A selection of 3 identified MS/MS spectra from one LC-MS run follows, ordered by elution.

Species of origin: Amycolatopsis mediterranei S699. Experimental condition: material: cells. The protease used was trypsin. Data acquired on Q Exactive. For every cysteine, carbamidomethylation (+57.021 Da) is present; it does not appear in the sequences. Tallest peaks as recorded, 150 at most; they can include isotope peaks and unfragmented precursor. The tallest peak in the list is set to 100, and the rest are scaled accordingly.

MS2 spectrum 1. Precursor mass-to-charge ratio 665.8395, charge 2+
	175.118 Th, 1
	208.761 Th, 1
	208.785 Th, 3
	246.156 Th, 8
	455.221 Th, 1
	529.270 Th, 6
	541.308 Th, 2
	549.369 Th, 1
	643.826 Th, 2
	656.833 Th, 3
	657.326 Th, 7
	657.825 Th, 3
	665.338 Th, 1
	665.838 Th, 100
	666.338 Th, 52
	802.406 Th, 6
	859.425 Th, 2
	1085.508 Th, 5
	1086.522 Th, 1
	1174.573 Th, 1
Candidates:
* RAVSDASATPEAR	0.90
Ions assigned: y1 = 175.118; y2 = 246.156; y4-NH3 = 455.221; b5 = 529.270; parent-H2O++ = 656.833; parent-NH3++ = 657.326; parent-NH3++ iso1 = 657.825; parent++ = 665.838; parent++ iso1 = 666.338; y8 = 802.406; b9 = 859.425; b11 = 1085.508; y12 = 1174.573

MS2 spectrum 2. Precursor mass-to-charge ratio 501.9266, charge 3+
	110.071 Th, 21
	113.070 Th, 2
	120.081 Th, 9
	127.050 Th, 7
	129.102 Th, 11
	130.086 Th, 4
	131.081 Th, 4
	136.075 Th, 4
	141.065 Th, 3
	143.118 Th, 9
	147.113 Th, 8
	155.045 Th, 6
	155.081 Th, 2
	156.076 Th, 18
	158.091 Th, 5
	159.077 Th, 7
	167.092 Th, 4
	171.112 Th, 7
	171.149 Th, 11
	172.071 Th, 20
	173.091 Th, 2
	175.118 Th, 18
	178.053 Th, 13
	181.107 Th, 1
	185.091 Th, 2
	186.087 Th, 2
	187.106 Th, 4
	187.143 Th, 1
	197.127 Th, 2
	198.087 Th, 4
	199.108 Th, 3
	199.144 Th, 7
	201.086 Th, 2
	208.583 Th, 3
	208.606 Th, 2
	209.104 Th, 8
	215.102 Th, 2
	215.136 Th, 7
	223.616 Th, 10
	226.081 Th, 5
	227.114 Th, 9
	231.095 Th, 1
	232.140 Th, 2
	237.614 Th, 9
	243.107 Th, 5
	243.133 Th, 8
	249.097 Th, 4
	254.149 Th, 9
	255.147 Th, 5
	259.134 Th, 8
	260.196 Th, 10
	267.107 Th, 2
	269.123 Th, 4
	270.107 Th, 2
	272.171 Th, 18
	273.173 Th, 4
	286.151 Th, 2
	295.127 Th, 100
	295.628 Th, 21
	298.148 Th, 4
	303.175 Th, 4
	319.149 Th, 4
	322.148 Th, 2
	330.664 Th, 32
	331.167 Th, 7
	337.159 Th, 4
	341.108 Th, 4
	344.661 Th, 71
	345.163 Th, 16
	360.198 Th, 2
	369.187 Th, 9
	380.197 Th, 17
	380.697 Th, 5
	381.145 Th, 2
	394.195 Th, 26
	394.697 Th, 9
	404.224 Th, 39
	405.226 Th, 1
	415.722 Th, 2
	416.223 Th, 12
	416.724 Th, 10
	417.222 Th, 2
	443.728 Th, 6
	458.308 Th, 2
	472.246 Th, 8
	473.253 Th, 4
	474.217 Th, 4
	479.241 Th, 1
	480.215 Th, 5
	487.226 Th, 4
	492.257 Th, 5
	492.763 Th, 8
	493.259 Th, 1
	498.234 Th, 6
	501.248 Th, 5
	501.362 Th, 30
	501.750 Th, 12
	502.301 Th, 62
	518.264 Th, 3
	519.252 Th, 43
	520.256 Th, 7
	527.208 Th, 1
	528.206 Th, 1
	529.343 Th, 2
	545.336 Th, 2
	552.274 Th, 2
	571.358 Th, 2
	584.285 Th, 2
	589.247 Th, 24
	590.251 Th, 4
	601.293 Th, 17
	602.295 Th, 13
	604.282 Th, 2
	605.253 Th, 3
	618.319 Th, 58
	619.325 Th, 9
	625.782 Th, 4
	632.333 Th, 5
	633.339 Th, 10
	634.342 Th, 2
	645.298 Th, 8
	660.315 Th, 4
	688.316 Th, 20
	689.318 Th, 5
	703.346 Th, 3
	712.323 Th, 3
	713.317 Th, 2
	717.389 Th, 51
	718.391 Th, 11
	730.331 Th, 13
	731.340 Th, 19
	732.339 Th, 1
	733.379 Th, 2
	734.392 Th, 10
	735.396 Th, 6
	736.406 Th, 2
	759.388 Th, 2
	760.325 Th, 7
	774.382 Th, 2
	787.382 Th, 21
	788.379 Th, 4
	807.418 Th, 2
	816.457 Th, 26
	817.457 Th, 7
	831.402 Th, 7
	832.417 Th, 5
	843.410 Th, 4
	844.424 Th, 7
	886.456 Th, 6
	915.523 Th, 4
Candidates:
* HAQHDVVVVDTAGR	0.99
Ions assigned: H immonium = 110.071; internal TA-H2O = 155.081; y1-NH3 = 158.091; internal VV-CO = 171.149; internal TA = 173.091; y1 = 175.118; a2 = 181.107; internal DV-CO = 187.106; internal VV = 199.144; b2 = 209.104; internal DV = 215.102; y2 = 232.140; b4++ = 237.614; y3-NH3 = 286.151; b5++ = 295.127; b5++ iso1 = 295.628; y3 = 303.175; b3-H2O = 319.149; b3 = 337.159; b6++ = 344.661; b6++ iso1 = 345.163; b7++ = 394.195; b7++ iso1 = 394.697; y4 = 404.224; y4 iso1 = 405.226; b8++ = 443.728; b4 = 474.217; internal QHDV = 480.215; y5 = 519.252; y5 iso1 = 520.256; b5 = 589.247; b5 iso1 = 590.251; y6 = 618.319; y6 iso1 = 619.325; a6 = 660.315; b6 = 688.316; b6 iso1 = 689.318; y7 = 717.389; y7 iso1 = 718.391; a7 = 759.388; b7 = 787.382; b7 iso1 = 788.379; y8 = 816.457; y8 iso1 = 817.457; b8 = 886.456; y9 = 915.523

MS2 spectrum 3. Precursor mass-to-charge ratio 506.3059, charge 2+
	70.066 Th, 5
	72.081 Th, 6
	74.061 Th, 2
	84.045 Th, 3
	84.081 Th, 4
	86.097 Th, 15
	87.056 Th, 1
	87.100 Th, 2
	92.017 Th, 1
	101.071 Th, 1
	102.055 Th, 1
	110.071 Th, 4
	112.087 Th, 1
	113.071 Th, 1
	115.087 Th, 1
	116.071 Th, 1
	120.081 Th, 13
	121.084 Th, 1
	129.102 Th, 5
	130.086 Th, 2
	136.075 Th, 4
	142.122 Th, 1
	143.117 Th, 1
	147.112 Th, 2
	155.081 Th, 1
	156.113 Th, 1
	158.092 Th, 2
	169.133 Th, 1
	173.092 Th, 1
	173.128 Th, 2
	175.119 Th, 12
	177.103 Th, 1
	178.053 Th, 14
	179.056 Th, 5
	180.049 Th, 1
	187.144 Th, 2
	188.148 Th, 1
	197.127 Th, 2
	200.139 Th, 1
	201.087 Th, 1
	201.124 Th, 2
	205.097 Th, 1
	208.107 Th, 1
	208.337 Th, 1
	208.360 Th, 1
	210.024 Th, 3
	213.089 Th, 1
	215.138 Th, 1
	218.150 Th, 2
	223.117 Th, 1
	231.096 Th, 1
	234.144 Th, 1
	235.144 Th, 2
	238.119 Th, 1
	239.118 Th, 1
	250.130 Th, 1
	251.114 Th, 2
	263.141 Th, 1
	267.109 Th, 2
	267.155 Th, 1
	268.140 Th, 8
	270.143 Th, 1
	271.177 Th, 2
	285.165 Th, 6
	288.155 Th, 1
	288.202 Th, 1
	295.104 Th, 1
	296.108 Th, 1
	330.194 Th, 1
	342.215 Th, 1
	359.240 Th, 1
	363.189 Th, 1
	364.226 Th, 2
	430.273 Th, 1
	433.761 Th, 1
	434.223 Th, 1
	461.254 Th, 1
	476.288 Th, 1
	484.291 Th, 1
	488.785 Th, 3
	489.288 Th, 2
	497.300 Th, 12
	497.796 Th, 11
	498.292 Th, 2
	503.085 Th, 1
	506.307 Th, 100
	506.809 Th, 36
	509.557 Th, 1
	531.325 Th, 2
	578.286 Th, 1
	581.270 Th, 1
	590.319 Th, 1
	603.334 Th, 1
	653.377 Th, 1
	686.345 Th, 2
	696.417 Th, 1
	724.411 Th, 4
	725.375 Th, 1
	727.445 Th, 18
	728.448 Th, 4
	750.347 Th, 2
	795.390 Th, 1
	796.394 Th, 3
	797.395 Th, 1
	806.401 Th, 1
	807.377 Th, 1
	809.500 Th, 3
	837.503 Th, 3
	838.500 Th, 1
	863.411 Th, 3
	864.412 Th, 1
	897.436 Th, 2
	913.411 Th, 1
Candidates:
* QRPVTAALR	0.99
Ions assigned: P immonium = 70.066; V immonium = 72.081; T immonium = 74.061; Q-NH3 immonium = 84.045; L/I immonium = 86.097; L/I immonium iso1 = 87.100; a1 = 101.071; R-NH3 immonium = 112.087; internal TA-H2O = 155.081; y1-NH3 = 158.092; internal PV-CO = 169.133; internal TA = 173.092; internal VT-CO = 173.128; y1 = 175.119; internal PV = 197.127; internal VT = 201.124; b2-H2O = 267.155; b2-NH3 = 268.140; y2-NH3 = 271.177; b2 = 285.165; y2 = 288.202; y3-NH3 = 342.215; y3 = 359.240; y7++ = 364.226; y4 = 430.273; y8-NH3++ = 433.761; parent-H2O++ = 497.300; parent++ = 506.307; parent++ iso1 = 506.809; y5 = 531.325; b6 = 653.377; a7 = 696.417; b7 = 724.411; y7 = 727.445; y7 iso1 = 728.448; a8 = 809.500; b8 = 837.503; b8 iso1 = 838.500